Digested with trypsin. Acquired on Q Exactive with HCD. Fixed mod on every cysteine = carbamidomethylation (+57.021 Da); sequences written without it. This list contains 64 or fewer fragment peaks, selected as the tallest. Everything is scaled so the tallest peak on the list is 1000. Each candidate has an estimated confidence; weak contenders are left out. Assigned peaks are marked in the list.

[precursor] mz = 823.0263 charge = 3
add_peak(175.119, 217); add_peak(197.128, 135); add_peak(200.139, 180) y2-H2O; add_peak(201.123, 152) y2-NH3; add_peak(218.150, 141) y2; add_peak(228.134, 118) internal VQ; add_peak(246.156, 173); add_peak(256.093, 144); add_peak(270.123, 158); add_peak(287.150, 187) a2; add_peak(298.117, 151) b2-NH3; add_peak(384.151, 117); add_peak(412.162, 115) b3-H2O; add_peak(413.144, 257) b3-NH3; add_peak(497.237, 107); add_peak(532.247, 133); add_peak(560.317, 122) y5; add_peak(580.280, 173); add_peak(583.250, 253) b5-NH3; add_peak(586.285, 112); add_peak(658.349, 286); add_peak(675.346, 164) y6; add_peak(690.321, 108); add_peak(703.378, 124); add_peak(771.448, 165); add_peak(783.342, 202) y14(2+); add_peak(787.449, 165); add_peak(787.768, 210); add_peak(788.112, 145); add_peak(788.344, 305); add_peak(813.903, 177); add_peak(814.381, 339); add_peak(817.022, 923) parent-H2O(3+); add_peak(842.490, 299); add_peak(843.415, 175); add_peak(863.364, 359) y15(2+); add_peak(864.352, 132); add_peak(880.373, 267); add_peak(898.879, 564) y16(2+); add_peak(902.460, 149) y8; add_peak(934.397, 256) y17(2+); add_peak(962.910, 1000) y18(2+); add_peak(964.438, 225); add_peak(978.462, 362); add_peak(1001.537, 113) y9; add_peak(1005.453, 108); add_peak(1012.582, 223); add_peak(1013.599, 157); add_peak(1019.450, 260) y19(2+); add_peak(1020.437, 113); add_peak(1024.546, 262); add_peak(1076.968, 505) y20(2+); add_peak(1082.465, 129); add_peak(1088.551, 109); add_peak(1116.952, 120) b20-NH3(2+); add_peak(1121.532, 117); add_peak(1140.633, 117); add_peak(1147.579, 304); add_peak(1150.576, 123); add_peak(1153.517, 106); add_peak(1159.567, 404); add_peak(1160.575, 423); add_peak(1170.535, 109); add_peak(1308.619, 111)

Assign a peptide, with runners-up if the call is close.
1) QWDLGAACSDDCSVQVDRGEAK: firm

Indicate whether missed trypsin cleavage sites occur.
It contains 1, located after R18.